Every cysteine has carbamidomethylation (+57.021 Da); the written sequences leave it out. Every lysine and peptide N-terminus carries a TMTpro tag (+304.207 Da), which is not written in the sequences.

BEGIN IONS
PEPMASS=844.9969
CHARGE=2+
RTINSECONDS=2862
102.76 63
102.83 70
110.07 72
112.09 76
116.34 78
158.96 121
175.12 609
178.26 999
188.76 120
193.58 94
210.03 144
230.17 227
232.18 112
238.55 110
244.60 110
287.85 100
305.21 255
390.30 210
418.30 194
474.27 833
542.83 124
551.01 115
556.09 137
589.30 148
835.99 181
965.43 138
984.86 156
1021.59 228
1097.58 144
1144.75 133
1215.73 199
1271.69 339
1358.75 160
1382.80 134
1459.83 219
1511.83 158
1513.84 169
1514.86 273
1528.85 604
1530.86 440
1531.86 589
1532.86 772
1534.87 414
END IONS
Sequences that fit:
1. ISYKDALDR 0.98
PTMs: only the fixed ones | Theoretical neutral mass: 1687.9754 Da | Share of listed intensity explained: 35% | Organism: Mus musculus | Order not shown by the fragments: S2-Y3, A6-D8
Assignments: 175.12: y1, 474.27: y4, 589.30: y5, 1021.59: y6, 1271.69: y8, 418.30: b1, 1215.73: b5, 1514.86: b8, 1382.80: b7-NH3, 390.30: a1, 835.99: prec-H2O²⁺, 112.09: immonium R-NH3, 305.21: whole tag

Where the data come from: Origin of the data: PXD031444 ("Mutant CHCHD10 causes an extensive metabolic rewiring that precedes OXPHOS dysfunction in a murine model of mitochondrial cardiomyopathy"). This one is from Mus musculus. Experimental condition: material: heart. Proteins were subjected to digestion with trypsin. The spectra come from Orbitrap Fusion Lumos, and fragmentation was by HCD.